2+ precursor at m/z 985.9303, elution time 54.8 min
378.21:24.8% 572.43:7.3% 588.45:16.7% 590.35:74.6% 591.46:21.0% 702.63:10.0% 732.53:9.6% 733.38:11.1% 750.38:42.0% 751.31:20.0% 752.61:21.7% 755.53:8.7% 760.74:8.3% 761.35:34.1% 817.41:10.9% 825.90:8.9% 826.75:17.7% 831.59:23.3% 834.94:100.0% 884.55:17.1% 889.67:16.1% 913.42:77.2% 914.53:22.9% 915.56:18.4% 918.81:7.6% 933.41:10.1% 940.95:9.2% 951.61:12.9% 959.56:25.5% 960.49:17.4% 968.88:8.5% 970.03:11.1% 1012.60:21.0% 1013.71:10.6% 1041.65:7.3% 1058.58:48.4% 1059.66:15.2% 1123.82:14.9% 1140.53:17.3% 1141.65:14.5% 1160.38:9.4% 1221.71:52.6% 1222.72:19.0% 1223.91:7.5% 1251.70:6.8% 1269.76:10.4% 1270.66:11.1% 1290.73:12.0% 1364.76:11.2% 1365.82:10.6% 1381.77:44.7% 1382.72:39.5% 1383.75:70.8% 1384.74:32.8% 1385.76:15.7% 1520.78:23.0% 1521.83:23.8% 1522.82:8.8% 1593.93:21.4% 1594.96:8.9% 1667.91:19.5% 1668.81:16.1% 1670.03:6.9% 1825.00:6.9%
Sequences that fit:
1) (cam)-FVFHNEQVYC(cam)PDC(cam)AK	70%
2) none of these	30%
Precursor neutral mass: 1969.846 Da
Peak assignments: 378.21 [y3]; 590.35 [y5]; 750.38 [y6]; 913.42 [y7]; 1012.60 [y8]; 1140.53 [y9]; 1269.76 [y10]; 1383.75 [y11]; 1520.78 [y12]; 1667.91 [y13]; 588.45 [b4]; 702.63 [b5]; 831.59 [b6]; 959.56 [b7]; 1058.58 [b8]; 1221.71 [b9]; 1381.77 [b10]; 1593.93 [b12]; 1825.00 [b14]; 572.43 [y5-H2O]; 733.38 [y6-NH3]; 1251.70 [y10-H2O]; 1041.65 [b8-NH3]; 1364.76 [b10-NH3]; 591.46 [y5 13C]; 751.31 [y6 13C]; 914.53 [y7 13C]; 960.49 [b7 13C]; 1013.71 [y8 13C]; 1059.66 [b8 13C]; 1141.65 [y9 13C]; 1222.72 [b9 13C]; 1365.82 [b10-NH3 13C]; 1382.72 [b10 13C]; 1384.74 [y11 13C]; 1521.83 [y12 13C]; 1594.96 [b12 13C]; 1668.81 [y13 13C]

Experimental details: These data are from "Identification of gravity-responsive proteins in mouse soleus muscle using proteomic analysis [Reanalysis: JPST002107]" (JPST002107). The specimen is from Mus musculus. Recorded for this sample: strain: C57BL/6J; material: soleus muscle; treatment: hypergravity. Cleavage enzyme: trypsin. The spectra were recorded on LTQ Orbitrap Elite. Fragment tolerance: 0.5 m/z.